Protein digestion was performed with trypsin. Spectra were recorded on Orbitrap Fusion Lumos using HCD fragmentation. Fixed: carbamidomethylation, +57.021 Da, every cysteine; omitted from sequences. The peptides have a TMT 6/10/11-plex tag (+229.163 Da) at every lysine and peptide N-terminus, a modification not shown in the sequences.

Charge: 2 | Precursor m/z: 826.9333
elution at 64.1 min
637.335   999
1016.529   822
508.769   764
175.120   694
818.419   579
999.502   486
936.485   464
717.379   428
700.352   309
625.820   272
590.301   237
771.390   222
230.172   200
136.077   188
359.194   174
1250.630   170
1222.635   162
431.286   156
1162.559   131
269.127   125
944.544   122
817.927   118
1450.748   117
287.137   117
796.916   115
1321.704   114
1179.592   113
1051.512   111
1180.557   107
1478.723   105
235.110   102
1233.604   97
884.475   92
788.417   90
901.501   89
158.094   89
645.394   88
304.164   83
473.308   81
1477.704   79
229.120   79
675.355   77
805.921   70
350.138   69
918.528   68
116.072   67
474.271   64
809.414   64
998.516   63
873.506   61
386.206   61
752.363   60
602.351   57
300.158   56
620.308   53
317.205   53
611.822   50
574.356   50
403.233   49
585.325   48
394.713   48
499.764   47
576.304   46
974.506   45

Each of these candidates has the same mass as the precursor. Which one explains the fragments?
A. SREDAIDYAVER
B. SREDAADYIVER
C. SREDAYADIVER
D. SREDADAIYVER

SREDAIDYAVER, listed as A. Counting the matched b and y ions gives 22 for A, 15 for B, 15 for C and 15 for D.

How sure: 99%
Annotation: y(1) (175.120); y(2) (304.164); y(3) (403.233); y(4) (474.271); y(5) (637.335); y(6) (752.363); y(8) (936.485); y(9) (1051.512); y(10) (1180.557); b(1) (317.205); b(2) (473.308); b(3) (602.351); b(4) (717.379); b(5) (788.417); b(6) (901.501); b(7) (1016.529); b(7)(2+) (508.769); b(8) (1179.592); b(8)(2+) (590.301); b(9) (1250.630); b(9)(2+) (625.820); b(10)(2+) (675.355); y(1)-NH3 (158.094); y(2)-NH3 (287.137); y(3)-NH3 (386.206); y(5)-NH3 (620.308); b(3)-NH3 (585.325); b(4)-NH3 (700.352); b(5)-NH3 (771.390); b(6)-NH3 (884.475); b(7)-H2O (998.516); b(7)-NH3 (999.502); b(7)-H2O(2+) (499.764); b(8)-NH3 (1162.559); b(9)-NH3 (1233.604); a(3) (574.356); a(6) (873.506); a(9) (1222.635); prec-H2O(2+) (817.927); prec-NH3(2+) (818.419); ID internal (229.120); YA internal (235.110); DAI internal (300.158); DYA internal (350.138); imm(Y) (136.077); tag ion (230.172)